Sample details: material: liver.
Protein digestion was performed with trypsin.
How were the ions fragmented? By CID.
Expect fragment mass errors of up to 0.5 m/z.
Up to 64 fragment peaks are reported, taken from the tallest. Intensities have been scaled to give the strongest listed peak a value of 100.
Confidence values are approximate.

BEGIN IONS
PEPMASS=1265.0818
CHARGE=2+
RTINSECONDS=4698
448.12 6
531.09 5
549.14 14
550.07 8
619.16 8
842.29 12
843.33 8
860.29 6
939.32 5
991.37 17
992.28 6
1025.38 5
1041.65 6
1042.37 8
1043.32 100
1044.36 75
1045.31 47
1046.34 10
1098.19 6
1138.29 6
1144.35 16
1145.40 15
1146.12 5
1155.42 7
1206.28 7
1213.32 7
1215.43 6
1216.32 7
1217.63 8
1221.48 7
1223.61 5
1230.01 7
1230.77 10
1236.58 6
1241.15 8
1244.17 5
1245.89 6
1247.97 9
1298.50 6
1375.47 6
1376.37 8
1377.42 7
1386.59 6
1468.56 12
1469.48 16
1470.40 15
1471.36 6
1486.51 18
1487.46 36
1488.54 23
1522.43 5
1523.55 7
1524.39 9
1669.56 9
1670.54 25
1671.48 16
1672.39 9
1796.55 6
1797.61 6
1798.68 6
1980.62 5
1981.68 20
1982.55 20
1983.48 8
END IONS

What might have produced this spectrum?
  [+57.0215]-YNLTPTIFFC[+57.0215]ATPPDDGNLC[+57.0215]R, 0.85

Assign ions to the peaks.
531.09	b(4)-H2O
549.14	b(4)
619.16	y(5)
842.29	b(7)-H2O
860.29	b(7)
991.37	y(17) 2+
1025.38	y(9)-H2O
1043.32	y(9)
1044.36	y(9) M+1
1144.35	y(10)
1155.42	y(20) 2+
1215.43	y(11)
1375.47	y(12)
1468.56	b(12)-H2O
1469.48	b(12)-NH3
1470.40	b(12)-NH3 M+1
1486.51	b(12)
1522.43	y(13)
1669.56	y(14)
1980.62	y(17)

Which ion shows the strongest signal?
At m/z 1043.32: y(9), corresponding to the last 9 residues (PPDDGNLCR), charge 1+.